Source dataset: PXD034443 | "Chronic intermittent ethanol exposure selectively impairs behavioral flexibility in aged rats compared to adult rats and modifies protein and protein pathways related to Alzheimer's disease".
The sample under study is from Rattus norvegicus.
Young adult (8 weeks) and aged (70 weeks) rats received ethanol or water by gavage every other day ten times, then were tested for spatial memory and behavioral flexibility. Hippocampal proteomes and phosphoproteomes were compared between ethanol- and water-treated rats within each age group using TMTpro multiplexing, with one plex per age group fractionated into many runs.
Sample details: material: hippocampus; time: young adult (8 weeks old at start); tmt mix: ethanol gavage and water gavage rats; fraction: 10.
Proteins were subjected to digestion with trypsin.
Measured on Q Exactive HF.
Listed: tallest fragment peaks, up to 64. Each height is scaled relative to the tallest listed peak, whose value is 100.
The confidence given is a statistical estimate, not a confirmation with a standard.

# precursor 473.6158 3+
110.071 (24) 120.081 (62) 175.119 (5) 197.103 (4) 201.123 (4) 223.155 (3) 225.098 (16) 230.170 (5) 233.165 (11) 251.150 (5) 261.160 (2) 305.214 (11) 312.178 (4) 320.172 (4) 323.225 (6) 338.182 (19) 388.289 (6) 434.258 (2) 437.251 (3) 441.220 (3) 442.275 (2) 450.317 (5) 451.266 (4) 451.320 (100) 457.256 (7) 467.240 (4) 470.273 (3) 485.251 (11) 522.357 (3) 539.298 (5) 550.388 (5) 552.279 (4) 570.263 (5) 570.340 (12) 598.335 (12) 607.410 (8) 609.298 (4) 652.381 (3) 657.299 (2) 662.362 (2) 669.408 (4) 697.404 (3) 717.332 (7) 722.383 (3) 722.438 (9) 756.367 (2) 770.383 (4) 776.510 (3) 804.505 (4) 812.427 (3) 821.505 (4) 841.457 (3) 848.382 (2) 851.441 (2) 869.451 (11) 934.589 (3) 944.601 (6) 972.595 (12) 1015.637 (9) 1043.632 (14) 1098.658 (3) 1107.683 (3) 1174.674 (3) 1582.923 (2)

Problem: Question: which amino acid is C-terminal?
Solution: Residue: lysine (K).

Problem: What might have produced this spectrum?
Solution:
1. FLSHLVDGVK[TMTpro] [0.99]

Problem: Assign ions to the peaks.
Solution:
* 110.07 = imm. H
* 120.08 = imm. F
* 197.10 = internal SH-CO
* 201.12 = internal LS
* 223.16 = internal HL-CO
* 225.10 = internal SH
* 233.17 = a2
* 251.15 = internal HL
* 261.16 = b2
* 305.21 = tag ion
* 320.17 = internal LSH-H2O
* 338.18 = internal LSH
* 437.25 = internal SHLV
* 451.27 = internal LSHL
* 451.32 = y1
* 457.26 = a4
* 467.24 = b4-H2O
* 485.25 = b4
* 550.39 = y2
* 570.34 = a5
* 598.34 = b5
* 607.41 = y3
* 669.41 = a6
* 697.40 = b6
* 722.44 = y4
* 812.43 = b7
* 821.51 = y5
* 841.46 = a8
* 851.44 = b8-H2O
* 869.45 = b8
* 934.59 = y6

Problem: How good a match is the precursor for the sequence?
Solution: The calculated m/z comes out at 473.6157, for an error of +0.1 ppm.